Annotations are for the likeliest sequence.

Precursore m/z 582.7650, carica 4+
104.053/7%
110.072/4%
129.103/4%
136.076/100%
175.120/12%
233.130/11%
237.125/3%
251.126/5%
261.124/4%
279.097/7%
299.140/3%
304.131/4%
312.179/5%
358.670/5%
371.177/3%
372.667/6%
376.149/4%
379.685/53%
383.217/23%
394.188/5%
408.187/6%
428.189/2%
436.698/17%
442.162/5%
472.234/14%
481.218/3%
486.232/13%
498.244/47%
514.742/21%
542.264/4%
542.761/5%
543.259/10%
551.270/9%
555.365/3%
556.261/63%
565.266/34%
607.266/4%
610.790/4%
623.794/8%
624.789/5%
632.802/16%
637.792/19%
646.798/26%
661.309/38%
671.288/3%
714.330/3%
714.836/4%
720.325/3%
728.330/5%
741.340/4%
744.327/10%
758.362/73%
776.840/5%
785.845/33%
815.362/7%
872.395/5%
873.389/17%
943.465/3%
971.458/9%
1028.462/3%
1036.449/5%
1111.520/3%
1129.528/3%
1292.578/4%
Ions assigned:
y1 175.120
y2 312.179
y3 383.217
y4 498.244
y5 661.309
y6 758.362
y6++ 379.685
y7 873.389
y8 1036.449
b5 607.266
b6 744.327
b6++ 372.667
b7 815.362
b7++ 408.187
b8 872.395
b8++ 436.698
b9 971.458
b9++ 486.232
b10++ 514.742
b11 1129.528
b11++ 565.266
b12 1292.578
b12++ 646.798
b13++ 728.330
b14++ 785.845
y4-NH3 481.218
y6-NH3 741.340
y12-NH3++ 720.325
b11-H2O 1111.520
b11-H2O++ 556.261
b12-H2O++ 637.792
b14-H2O++ 776.840
a2 251.126
a9 943.465
internal-PY-CO 233.130
internal-PY 261.124
internal-YD 279.097
internal-YDP 376.149
internal-YYD 442.162
Imm-M 104.053
Imm-H 110.072
Imm-Y 136.076
Rank 1: MFGRDHAGVGTYYDPYDAHR
Confidence in the match: 99%
Modifications: none
Elemental formula: C103H142N30O31S
Precursor error: +5.6 ppm
Matched intensity: 86%
Bonds covered: 15 of 19
Residues the ladder does not order: M1-D5

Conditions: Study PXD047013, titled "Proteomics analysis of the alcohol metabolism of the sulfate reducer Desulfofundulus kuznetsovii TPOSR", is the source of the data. This sample is of Desulfofundulus sp. TPOSR origin. Recorded for this sample: strain: TPOSR (DSM 110707); genome: GCF_011393055.1; material: cells; treatment: methanol (20 mM) as electron donor; time: mid-exponential phase. Digestion was done with trypsin. Instrument: Orbitrap Exploris 480, HCD.